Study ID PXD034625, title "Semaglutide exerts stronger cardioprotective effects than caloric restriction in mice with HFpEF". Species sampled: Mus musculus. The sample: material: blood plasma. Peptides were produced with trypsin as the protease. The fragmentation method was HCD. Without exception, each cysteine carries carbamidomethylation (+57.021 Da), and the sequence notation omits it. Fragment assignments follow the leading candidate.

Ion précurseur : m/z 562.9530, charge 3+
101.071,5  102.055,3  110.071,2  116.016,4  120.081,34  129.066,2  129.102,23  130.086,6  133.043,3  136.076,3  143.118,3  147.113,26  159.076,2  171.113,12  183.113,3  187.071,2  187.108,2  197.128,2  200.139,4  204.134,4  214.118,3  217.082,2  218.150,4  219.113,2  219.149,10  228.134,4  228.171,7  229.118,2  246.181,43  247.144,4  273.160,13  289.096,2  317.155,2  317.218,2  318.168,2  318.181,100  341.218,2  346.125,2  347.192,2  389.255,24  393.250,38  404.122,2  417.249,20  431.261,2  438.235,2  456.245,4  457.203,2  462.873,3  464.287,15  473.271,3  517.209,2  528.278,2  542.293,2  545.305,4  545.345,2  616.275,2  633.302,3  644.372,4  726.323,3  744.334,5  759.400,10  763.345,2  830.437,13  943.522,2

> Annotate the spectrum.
[(147.113, "y(1)"), (204.134, "y(2)"), (317.218, "y(3)"), (431.261, "y(4)"), (545.305, "y(5)"), (644.372, "y(6)"), (759.400, "y(7)"), (830.437, "y(8)"), (943.522, "y(9)"), (228.134, "b(2)"), (341.218, "b(3)"), (456.245, "b(4)"), (616.275, "b(5)"), (744.334, "b(6)"), (129.102, "y(1)-18"), (130.086, "y(1)-17"), (187.108, "y(2)-17"), (528.278, "y(5)-17"), (438.235, "b(4)-18"), (726.323, "b(6)-18"), (101.071, "a(1)"), (200.139, "a(2)"), (404.122, "internal DCQ"), (517.209, "internal IDCQ"), (133.043, "imm(C(cam))")]

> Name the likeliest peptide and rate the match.
QVIDCQLADVNNLGK
Estimated confidence: confident, 99%

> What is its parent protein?
Cytosol aminopeptidase (Lap3, Q9CPY7), residues 441 to 455.

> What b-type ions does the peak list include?
b2, b3, b4, b5 and b6.